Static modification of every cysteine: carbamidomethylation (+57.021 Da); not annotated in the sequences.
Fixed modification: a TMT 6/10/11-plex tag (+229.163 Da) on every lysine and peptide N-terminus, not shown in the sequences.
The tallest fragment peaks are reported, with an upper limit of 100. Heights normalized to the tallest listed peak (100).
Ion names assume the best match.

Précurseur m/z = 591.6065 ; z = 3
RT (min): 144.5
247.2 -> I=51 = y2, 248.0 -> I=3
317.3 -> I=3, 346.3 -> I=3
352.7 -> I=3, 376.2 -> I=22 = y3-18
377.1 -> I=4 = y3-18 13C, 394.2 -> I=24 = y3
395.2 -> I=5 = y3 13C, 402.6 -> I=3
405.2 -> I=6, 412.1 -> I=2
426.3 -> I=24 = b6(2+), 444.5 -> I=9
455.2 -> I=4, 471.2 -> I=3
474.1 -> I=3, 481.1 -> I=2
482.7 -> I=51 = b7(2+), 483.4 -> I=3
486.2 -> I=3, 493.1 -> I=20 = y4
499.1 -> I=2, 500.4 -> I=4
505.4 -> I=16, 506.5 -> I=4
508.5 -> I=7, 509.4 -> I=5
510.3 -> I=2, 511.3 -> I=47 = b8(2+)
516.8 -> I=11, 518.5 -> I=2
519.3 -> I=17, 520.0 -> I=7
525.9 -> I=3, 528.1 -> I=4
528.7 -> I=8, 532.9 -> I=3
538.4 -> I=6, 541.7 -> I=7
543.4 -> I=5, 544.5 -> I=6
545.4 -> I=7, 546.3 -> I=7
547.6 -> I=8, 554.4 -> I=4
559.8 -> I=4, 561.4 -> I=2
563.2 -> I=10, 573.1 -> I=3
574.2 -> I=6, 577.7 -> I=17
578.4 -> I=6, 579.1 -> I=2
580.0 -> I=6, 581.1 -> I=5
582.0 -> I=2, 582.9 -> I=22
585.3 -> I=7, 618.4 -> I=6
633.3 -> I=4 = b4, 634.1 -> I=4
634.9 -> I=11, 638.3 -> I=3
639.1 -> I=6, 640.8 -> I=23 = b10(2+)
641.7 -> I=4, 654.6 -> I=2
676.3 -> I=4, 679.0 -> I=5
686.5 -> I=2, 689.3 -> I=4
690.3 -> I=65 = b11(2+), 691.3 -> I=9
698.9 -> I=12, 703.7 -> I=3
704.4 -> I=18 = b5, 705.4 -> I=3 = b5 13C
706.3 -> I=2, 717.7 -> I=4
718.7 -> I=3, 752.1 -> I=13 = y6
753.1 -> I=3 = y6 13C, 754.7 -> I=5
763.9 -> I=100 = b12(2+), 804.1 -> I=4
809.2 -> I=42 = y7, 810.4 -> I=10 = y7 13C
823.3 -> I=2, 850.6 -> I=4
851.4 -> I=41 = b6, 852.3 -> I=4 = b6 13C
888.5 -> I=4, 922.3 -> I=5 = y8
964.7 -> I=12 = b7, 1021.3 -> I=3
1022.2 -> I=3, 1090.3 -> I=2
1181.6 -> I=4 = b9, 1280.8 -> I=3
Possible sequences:
- CGADAFLGCVVM(ox)PM (99%)
Modifications: oxidation on M12
Protein: Acetyl-CoA synthetase (PAPYR_1269, A0ABQ8UX06)
Residues: 708-721
Protein's organism: Paratrimastix pyriformis

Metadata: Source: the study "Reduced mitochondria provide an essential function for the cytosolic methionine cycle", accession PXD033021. The analysed material came from Paratrimastix pyriformis. Conditions of this sample: material: cells; tmt channels: differential centrifugation subcellular fractions (LOPIT). Digestion enzyme: trypsin. The fragmentation method was CID, and the measurements were made on Orbitrap Fusion. Fragments were measured at unit resolution, so match them within 0.5 m/z.